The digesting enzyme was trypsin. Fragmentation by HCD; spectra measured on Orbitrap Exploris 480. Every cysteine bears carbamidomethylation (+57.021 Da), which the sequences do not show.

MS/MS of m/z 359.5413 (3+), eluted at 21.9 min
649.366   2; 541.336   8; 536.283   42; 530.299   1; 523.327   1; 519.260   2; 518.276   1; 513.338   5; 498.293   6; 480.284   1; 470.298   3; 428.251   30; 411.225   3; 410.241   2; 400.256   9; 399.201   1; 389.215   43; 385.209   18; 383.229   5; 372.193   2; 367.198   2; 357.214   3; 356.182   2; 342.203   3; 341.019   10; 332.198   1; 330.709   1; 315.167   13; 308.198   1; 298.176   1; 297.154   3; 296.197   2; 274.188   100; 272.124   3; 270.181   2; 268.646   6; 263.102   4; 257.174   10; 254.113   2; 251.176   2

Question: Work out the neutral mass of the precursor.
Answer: By the relation M = (m/z − 1.00728) × 3, M is 1075.602 Da.

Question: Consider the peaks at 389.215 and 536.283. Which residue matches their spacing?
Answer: A difference of 147.068 is observed; it matches phenylalanine (F), residue mass 147.068.

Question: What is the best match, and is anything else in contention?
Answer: AKDILFDVR, 99%

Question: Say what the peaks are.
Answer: y2 (274.188), y3 (389.215), y4 (536.283), b4 (428.251), b3 (315.167), a4 (400.256), b5 (541.336), y4(2+) (268.646), a5 (513.338), FD internal (263.102), b4-17 (411.225), KDIL internal (470.298), KDI internal (357.214), DIL internal (342.203), b3-18 (297.154), b4-18 (410.241), y3-17 (372.193), y5 (649.366), y4-17 (519.260), b5-18 (523.327), y4-18 (518.276)

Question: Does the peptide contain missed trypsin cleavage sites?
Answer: 1 found, after K2.

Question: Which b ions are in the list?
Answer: b3, b4 and b5.

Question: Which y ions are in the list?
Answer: y2, y3, y4 and y5.